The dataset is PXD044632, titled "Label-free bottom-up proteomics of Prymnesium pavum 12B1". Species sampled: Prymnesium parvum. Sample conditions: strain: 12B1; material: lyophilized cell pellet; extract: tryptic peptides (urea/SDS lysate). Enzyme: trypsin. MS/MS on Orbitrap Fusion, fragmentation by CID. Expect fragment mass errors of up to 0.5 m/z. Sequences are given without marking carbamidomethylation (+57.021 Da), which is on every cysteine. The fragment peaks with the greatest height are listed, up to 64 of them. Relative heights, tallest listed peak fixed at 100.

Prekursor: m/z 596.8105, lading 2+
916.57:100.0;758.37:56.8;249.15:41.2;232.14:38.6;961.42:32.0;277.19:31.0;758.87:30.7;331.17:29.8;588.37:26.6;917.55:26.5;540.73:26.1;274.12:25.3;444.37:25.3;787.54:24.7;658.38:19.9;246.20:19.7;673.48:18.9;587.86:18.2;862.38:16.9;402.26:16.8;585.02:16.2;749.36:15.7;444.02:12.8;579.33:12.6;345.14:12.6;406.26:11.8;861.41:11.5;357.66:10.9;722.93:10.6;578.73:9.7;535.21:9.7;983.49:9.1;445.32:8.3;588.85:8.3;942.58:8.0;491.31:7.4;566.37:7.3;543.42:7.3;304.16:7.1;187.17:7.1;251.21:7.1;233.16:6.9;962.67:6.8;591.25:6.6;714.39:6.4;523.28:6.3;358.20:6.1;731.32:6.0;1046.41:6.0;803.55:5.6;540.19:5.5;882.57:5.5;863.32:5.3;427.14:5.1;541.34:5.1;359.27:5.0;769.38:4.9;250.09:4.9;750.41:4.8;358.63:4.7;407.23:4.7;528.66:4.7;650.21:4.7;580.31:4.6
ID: YLEEDVLVGR [99%]
Modified residues: none; Elemental formula: C53H85N13O18; Calculated monoisotopic mass: 1191.6136 Da; Cleavages seen: 7 of 9; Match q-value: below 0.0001; Residues the ladder does not order: Y1-L2, G9-R10
Matched peaks:
232.14 → y2
249.15 → a2
277.19 → b2
331.17 → y3
406.26 → b3
444.37 → y4
445.32 → y4 M+1
535.21 → b4
543.42 → y5
587.86 → parent-H2O++
650.21 → b5
658.38 → y6
731.32 → b6-H2O
749.36 → b6
750.41 → b6 M+1
769.38 → y7-H2O
787.54 → y7
862.38 → b7
863.32 → b7 M+1
916.57 → y8
917.55 → y8 M+1
961.42 → b8